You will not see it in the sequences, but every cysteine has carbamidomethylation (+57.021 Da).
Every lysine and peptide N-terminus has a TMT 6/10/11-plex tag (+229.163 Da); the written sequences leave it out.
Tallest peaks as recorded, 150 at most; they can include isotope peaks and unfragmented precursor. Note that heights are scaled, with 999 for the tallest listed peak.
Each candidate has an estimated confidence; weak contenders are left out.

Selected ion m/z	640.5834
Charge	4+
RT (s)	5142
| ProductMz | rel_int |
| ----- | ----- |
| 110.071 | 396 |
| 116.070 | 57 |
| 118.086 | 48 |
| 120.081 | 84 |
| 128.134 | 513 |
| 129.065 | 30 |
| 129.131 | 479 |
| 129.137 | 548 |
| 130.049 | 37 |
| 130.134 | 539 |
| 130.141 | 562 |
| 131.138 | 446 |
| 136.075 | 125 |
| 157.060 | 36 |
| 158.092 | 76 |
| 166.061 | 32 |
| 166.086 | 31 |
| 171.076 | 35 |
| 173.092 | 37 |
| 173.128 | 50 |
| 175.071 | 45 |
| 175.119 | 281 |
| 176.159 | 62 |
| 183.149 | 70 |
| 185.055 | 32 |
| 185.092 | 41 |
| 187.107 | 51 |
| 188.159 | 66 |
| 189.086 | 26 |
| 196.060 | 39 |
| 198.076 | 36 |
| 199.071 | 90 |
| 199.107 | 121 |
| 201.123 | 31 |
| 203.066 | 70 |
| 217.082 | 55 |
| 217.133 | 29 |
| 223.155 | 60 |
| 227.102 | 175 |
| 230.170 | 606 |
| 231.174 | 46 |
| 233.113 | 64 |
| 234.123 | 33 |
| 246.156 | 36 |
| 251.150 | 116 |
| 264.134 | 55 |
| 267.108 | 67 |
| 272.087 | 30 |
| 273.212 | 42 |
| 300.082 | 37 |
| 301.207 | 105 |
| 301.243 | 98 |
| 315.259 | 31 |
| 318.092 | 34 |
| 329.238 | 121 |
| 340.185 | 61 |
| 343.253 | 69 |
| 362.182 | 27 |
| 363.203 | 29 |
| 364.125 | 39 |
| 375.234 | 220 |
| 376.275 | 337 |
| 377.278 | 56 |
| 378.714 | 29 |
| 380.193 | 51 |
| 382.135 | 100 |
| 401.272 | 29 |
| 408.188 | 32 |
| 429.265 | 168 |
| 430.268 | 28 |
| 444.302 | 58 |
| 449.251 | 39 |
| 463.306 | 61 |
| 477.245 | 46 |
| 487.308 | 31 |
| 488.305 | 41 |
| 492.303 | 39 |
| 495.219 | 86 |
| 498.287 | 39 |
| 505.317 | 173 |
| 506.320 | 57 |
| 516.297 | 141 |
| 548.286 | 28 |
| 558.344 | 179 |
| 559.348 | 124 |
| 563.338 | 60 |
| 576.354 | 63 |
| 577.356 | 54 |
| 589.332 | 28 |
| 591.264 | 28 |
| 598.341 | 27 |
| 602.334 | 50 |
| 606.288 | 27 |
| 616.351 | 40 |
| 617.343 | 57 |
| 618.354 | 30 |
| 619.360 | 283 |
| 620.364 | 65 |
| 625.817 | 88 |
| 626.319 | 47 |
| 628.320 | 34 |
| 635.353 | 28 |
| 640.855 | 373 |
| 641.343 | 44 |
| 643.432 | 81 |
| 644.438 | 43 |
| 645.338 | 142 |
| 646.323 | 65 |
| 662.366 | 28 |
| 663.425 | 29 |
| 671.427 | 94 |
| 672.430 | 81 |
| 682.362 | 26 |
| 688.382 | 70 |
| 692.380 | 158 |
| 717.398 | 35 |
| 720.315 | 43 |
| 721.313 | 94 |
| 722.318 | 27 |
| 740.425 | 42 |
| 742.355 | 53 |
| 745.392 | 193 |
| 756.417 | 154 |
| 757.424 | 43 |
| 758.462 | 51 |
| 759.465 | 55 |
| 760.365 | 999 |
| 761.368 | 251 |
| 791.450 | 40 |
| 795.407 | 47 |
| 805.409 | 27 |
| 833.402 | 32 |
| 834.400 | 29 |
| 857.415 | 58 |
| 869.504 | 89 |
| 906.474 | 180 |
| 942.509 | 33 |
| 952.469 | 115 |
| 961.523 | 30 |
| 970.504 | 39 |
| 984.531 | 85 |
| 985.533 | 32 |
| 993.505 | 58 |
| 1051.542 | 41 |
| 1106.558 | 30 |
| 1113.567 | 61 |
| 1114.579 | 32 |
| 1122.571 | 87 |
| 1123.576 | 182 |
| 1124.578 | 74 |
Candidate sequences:
#1 AQSEDPLPELHEDLHNEK | 0.99
Share of listed intensity explained: 58% | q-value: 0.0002 | Protein: Nesprin-2 (SYNE2, Q8WXH0) | Protein positions: 5831-5848 | Species: Homo sapiens | Order taken from the database: P8-E9
Peak annotations: 110.071: immonium H | 128.134: reporter ion | 129.131: reporter ion | 129.137: reporter ion | 130.134: reporter ion | 130.141: reporter ion | 131.138: reporter ion | 230.170: whole tag | 231.174: whole tag isotope | 273.212: a1 | 301.207: b1 | 340.185: int. LPE | 362.182: int. ELH-H2O | 364.125: int. HED-H2O | 376.275: y1 | 377.278: y1 isotope | 378.714: y4++ | 380.193: int. ELH | 382.135: int. HED | 401.272: a2 | 429.265: b2 | 430.268: b2 isotope | 477.245: int. PELH | 487.308: y2-H2O | 488.305: a3 | 495.219: int. LHED | 498.287: b3-H2O | 505.317: y2 | 506.320: y2 isotope | 516.297: b3 | 548.286: y7-H2O++ | 602.334: y3-NH3 | 606.288: int. PELHE | 617.343: a4 | 619.360: y3 | 620.364: y3 isotope | 625.817: y8++ | 626.319: y8++ isotope | 645.338: b4 | 682.362: y9++ | 721.313: int. PELHED | 722.318: int. PELHED isotope | 742.355: b5-H2O | 756.417: y4 | 757.424: y4 isotope | 760.365: b5 | 761.368: b5 isotope | 795.407: y11++ | 857.415: b6 | 869.504: y5 | 942.509: a7 | 970.504: b7 | 984.531: y6 | 985.533: y6 isotope | 1113.567: y7 | 1114.579: y7 isotope

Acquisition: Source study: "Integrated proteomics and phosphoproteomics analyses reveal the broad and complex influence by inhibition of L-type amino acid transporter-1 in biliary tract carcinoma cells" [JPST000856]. This one is from Homo sapiens. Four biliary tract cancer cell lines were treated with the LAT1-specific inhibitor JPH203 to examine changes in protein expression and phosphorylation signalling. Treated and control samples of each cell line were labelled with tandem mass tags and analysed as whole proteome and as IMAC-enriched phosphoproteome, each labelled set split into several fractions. Recorded for this sample: strain: KKU-213; material: biliary tract cancer cells; extract: whole proteome. Cleaved with trypsin. Instrument: Q Exactive.